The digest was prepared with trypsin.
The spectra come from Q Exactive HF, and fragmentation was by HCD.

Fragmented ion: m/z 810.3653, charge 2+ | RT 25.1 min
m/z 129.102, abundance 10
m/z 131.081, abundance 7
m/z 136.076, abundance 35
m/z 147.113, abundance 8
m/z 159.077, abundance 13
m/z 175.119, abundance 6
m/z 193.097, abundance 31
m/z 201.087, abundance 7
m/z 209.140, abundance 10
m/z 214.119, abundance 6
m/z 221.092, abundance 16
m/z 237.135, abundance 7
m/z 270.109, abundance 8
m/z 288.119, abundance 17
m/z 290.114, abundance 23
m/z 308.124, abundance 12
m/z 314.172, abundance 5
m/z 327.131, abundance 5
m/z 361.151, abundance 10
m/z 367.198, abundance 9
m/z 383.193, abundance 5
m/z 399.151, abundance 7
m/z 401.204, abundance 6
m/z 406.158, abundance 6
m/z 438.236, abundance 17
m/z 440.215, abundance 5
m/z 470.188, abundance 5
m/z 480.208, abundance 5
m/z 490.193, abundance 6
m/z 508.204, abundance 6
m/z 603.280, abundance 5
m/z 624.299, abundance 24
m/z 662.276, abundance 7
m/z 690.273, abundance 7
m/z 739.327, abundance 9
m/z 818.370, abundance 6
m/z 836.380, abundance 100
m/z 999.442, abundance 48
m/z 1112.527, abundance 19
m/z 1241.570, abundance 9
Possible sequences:
1. GYSAELYPDGEAGYK [0.99]
Modifications: none | Chemical formula: C73H102N16O26 | Calculated mass: 1618.7151 Da | Share of listed intensity explained: 88% | Stretches of unproven order: G1-Y2, G10-E11, G13-Y14
Peak identities:
129.102  y1-H2O
131.081  int SA-CO
136.076  immonium Y
147.113  y1
159.077  int SA
193.097  a2
201.087  int AE
221.092  b2
270.109  int PDG
288.119  int SAE
290.114  b3-H2O
308.124  b3
314.172  int AEL
361.151  b4-H2O
367.198  y3
399.151  int PDGE
401.204  int SAEL
438.236  y4
470.188  int PDGEA
480.208  a5
490.193  b5-H2O
508.204  b5
603.280  b6-H2O
624.299  y6
739.327  y7
818.370  y8-H2O
836.380  y8
999.442  y9
1112.527  y10
1241.570  y11